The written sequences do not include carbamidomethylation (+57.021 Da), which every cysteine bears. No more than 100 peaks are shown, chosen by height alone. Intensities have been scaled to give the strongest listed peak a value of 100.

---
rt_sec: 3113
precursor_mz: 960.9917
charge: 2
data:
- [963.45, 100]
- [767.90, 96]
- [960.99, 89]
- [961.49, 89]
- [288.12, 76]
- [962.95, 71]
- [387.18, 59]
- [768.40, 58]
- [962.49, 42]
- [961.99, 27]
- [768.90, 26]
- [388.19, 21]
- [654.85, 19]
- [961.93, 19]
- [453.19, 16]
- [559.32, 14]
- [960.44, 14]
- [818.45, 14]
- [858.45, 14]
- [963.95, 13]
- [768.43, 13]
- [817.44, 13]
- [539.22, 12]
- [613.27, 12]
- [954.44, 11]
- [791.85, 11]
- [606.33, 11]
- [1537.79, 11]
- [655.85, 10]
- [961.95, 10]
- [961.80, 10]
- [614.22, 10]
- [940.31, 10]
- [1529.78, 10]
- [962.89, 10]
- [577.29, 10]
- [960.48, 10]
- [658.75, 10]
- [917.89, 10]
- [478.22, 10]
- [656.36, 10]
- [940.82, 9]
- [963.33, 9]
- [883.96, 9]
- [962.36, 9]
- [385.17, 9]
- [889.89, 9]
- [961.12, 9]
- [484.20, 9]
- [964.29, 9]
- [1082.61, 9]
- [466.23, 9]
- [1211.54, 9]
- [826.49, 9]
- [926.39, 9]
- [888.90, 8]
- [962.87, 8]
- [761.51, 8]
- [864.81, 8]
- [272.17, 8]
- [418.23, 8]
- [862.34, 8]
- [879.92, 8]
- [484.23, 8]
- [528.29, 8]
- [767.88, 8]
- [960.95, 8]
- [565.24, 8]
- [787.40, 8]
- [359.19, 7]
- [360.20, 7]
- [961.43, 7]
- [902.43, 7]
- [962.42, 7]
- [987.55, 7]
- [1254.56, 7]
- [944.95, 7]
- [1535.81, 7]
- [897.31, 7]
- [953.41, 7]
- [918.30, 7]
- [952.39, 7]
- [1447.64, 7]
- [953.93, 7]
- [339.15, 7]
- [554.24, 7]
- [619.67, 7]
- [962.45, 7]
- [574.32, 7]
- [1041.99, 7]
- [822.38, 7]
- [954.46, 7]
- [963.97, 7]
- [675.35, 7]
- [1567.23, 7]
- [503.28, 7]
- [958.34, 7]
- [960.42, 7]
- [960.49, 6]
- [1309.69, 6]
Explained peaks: 559.32 -> y5 | 1082.61 -> y10 | 606.33 -> y11^2 +E | 654.85 -> y12^2 +P | 767.90 -> y14^2 +PE | 817.44 -> y15^2 +V | 288.12 -> b3 +SAE | 387.18 -> b4 +V | 484.23 -> b5 +P | 613.27 -> b6 +E | 466.23 -> b5-H2O | 359.19 -> a4 | 960.99 -> p^2 | 388.19 -> b4 13C | 768.40 -> y14^2 13C | 768.90 -> y14^2 13C2 | 961.49 -> p^2 13C
Best hit: SAEVPEPEPLELAVQNAK [likely]

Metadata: The study asks how antifreeze protein III (AFP III) protects cynomolgus macaque sperm during cryopreservation. Sperm proteomes of three groups were compared: fresh sperm, sperm frozen-thawed without AFP III, and sperm frozen-thawed with 0.1 µg/ml AFP III. Experimental condition: organism: Macaca fascicularis; material: sperm. Digestion: trypsin. Acquisition was done on timsTOF Pro.